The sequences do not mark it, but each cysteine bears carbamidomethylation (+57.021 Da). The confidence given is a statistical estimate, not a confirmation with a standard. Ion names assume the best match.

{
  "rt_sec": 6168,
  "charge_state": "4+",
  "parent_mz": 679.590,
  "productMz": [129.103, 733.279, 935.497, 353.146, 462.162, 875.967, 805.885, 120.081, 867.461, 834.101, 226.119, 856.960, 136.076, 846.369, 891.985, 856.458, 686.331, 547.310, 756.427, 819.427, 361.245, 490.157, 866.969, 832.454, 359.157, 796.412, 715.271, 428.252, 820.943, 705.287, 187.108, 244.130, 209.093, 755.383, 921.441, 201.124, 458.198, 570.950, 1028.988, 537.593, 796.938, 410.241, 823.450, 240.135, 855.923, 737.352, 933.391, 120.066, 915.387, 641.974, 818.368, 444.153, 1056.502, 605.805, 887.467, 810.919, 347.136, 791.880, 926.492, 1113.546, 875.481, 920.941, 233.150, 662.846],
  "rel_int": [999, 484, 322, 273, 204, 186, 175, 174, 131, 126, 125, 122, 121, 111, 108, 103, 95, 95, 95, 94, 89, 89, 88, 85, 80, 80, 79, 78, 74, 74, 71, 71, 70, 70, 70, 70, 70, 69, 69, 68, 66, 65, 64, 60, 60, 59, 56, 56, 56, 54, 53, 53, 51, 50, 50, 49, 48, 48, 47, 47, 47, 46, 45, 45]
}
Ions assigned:
mz,ion
120.07,y1
136.08,Y immonium
226.12,b2-H2O
233.15,y2
244.13,b2
359.16,b3
361.25,y3
428.25,internal-LGEK
458.20,b9-H2O²⁺
537.59,b15³⁺
547.31,y5
705.29,a7
715.27,b7-H2O
733.28,b7
737.35,b14²⁺
756.43,y13²⁺
805.89,b15²⁺
818.37,a8
820.94,y14²⁺
846.37,b8
856.46,y15²⁺
856.96,y15²⁺ M+1
875.48,y8
891.99,y16²⁺
915.39,b9-H2O
920.94,b17²⁺
921.44,b17²⁺ M+1
926.49,y17-H2O²⁺
933.39,b9
935.50,y17²⁺
1113.55,b21²⁺
Leading candidate: DKDGN[-17.0265]GYISAAELRHVMTNLGEKLT
Conf.: 70%
Other contenders: something else, probability 30%
Observed mass: 2714.331 Da

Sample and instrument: Enzymatic digestion was performed using Asp-N. Mass spectrometer Orbitrap Exploris 480, fragmentation HCD.